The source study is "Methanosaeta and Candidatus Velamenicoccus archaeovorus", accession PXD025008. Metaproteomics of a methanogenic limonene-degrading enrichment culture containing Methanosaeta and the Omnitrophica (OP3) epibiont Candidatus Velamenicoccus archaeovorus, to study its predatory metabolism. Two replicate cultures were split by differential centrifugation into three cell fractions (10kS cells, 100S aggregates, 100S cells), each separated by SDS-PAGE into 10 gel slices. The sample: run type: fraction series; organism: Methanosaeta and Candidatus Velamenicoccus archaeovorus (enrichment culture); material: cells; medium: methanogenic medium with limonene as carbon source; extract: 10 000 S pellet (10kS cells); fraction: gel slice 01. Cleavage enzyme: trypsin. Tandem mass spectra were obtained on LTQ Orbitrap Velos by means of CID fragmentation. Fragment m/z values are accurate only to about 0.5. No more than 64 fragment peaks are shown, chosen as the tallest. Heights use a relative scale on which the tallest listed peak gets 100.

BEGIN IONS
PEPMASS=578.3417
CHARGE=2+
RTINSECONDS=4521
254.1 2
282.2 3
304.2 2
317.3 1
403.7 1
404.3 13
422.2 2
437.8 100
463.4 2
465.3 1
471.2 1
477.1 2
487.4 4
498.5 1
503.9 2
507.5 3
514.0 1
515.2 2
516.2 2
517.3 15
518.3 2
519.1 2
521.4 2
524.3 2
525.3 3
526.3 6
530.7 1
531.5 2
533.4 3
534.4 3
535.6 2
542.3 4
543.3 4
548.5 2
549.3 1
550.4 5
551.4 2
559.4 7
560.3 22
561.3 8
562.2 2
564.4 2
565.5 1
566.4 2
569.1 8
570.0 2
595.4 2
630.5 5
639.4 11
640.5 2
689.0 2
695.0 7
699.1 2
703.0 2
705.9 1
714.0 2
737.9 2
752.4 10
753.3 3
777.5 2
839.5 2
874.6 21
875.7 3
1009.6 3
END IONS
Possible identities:
1) (pyro)-QAVPFLLSGLK (99%)
Modified residues: cyclisation to pyroglutamate on the N-terminus
Elemental formula: C56H90N12O14
Calculated mass: 1154.6699 Da
Mass error: -0.9 ppm
Backbone bonds with an ion: 6 of 10
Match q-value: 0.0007
Peak annotations: {"a3": 254.1, "b3": 282.2, "y4": 404.3, "y8++": 437.8, "y9++": 487.4, "y5": 517.3, "y5 iso1": 518.3, "b5": 526.3, "precursor-H2O++": 569.1, "y6": 630.5, "b6": 639.4, "b6 iso1": 640.5, "b7": 752.4, "b7 iso1": 753.3, "y8": 874.6, "y8 iso1": 875.7, "b10": 1009.6}